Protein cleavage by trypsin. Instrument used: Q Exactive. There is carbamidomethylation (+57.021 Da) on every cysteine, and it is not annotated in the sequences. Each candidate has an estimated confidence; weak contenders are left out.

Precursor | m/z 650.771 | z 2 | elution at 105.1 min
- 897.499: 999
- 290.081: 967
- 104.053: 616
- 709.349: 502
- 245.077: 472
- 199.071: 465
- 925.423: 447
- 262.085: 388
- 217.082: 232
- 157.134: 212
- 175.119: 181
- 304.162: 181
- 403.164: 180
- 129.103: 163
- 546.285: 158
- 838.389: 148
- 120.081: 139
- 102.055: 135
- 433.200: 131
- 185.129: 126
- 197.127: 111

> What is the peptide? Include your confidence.
EDMSEYLEER (prob. 99%)

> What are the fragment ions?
{"a1": 102.06, "imm M": 104.05, "y1": 175.12, "a2": 217.08, "b2": 245.08, "y2": 304.16, "y3": 433.20, "y4": 546.29, "y5": 709.35, "y6": 838.39, "y7": 925.42}

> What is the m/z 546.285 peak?
m/z 546.285 is y4: the last 4 residues (LEER), charge 1+.